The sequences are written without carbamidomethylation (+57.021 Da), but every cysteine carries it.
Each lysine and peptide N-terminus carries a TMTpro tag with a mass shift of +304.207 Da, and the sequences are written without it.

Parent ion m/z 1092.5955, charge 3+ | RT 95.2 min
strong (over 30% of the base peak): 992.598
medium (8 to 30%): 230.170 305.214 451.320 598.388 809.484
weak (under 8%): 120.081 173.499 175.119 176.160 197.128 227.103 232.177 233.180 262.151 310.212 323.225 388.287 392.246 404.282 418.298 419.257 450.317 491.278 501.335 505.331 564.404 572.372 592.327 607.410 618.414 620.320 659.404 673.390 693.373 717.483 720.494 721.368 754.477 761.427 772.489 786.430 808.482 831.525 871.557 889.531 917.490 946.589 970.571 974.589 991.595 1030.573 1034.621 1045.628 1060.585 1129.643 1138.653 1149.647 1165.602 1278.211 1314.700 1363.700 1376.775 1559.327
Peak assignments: 305.21 = tag ion, 310.21 = internal-PVI, 451.32 = y1, 491.28 = b2, 592.33 = a3, 607.41 = y3, 620.32 = b3, 673.39 = y9++, 693.37 = a4, 720.49 = y4, 721.37 = b4, 831.53 = y5-H2O, 917.49 = b6, 946.59 = y6, 1030.57 = b7, 1129.64 = b8, 1165.60 = b19++, 1278.21 = y21++, 1363.70 = b23++
Leading candidate: GEETPVIVGSALCALEQRDPELGVK - 99%
Matched intensity: 27% | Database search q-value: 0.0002

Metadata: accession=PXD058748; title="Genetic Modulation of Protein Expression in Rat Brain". Taxon: Rattus norvegicus. Recorded for this sample: material: whole brain. Protein cleavage by trypsin. The spectra come from Orbitrap Fusion, and fragmentation was by HCD.